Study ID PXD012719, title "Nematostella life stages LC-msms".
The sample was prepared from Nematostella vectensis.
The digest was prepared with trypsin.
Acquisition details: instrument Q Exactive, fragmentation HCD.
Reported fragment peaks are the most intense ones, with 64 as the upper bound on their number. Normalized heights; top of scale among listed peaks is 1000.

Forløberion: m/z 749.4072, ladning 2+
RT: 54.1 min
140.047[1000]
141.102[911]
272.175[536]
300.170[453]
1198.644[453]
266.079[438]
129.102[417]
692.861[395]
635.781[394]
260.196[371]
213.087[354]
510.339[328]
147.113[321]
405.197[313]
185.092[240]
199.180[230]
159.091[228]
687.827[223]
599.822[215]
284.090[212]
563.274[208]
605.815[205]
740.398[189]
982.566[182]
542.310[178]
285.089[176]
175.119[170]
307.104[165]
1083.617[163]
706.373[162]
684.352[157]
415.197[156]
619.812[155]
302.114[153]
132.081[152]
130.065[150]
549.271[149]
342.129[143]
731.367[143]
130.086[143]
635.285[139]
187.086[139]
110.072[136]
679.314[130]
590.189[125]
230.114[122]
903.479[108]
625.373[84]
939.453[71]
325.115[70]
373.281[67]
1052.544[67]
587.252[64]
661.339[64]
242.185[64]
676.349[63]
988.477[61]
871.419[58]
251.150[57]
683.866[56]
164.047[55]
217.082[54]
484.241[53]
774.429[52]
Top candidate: IWDTTQKDHLLK
Confidence in the match: 99%
Chemical formula: C68H108N18O20 | Precursor mass error: +0.7 ppm | Intensity explained: 42% | Bond coverage: 8 of 11
Assignments:
140.047[1000] "unknown"
141.102[911] "unknown"
272.175[536] "a2"
300.170[453] "b2"
1198.644[453] "y10"
266.079[438] "unknown"
129.102[417] "y1-H2O"
692.861[395] "y11^2+"
635.781[394] "unknown"
260.196[371] "y2"
213.087[354] "unknown"
510.339[328] "y4"
147.113[321] "y1"
405.197[313] "unknown"
185.092[240] "unknown"
199.180[230] "unknown"
159.091[228] "Imm-W"
687.827[223] "unknown"
599.822[215] "y10^2+"
284.090[212] "unknown"
563.274[208] "b9^2+"
605.815[205] "unknown"
740.398[189] "parent-H2O^2+"
982.566[182] "y8"
542.310[178] "y9^2+"
285.089[176] "unknown"
175.119[170] "unknown"
307.104[165] "unknown"
1083.617[163] "y9"
706.373[162] "unknown"
684.352[157] "y11-NH3^2+"
415.197[156] "b3"
619.812[155] "b10^2+"
302.114[153] "unknown"
132.081[152] "unknown"
130.065[150] "unknown"
549.271[149] "unknown"
342.129[143] "unknown"
731.367[143] "unknown"
130.086[143] "y1-NH3"
635.285[139] "unknown"
187.086[139] "unknown"
110.072[136] "Imm-H"
679.314[130] "unknown"
590.189[125] "unknown"
230.114[122] "unknown"
903.479[108] "unknown"
625.373[84] "unknown"
939.453[71] "unknown"
325.115[70] "unknown"
373.281[67] "y3"
1052.544[67] "unknown"
587.252[64] "unknown"
661.339[64] "unknown"
242.185[64] "y2-H2O"
676.349[63] "b11^2+"
988.477[61] "b8"
871.419[58] "unknown"
251.150[57] "unknown"
683.866[56] "unknown"
164.047[55] "unknown"
217.082[54] "unknown"
484.241[53] "unknown"
774.429[52] "unknown"